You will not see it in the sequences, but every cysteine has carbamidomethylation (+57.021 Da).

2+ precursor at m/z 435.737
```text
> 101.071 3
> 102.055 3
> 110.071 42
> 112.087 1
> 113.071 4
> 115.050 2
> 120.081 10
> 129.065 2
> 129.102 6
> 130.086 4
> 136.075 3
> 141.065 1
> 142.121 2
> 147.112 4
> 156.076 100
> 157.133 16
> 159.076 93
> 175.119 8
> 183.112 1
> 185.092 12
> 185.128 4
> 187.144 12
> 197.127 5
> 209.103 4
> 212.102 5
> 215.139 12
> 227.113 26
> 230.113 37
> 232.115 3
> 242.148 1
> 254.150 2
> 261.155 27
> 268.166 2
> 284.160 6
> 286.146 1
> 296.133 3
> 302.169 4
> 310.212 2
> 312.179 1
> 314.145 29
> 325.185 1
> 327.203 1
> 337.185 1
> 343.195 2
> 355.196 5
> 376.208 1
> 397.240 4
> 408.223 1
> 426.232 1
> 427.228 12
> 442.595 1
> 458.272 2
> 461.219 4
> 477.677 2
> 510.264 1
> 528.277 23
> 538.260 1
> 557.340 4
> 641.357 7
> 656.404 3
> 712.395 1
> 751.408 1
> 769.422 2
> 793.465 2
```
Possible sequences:
* TGALTLSAH, 0.99
Modifications: none; Molecular formula: C37H63N11O13; Theoretical neutral mass: 869.4607 Da; Explained intensity: 78%; Bonds covered: 8 of 8; Precursor neutral mass: 869.459 Da; Residues the ladder does not order: none
Annotation: 101.071 GA-CO internal; 110.071 imm H; 129.065 GA internal; 141.065 b2-H2O; 156.076 y1; 157.133 AL-CO internal; 159.076 b2; 185.128 AL internal; 187.144 LT-CO internal; 197.127 LT-H2O internal; 209.103 y2-H2O; 212.102 b3-H2O; 215.139 LT internal; 227.113 y2; 230.113 b3; 242.148 GAL internal; 284.160 TLS-H2O internal; 296.133 y3-H2O; 302.169 TLS internal; 312.179 y6-H2O++; 314.145 y3; 325.185 b4-H2O; 343.195 b4; 376.208 y8-H2O++; 426.232 b5-H2O; 427.228 y4; 510.264 y5-H2O; 528.277 y5; 641.357 y6; 712.395 y7; 751.408 y8-H2O; 769.422 y8

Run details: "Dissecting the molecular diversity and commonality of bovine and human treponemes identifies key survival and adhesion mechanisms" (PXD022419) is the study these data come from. Sample details: material: cell pellet. The enzyme used for digestion was trypsin. The mass spectrometer used for acquisition was Q Exactive.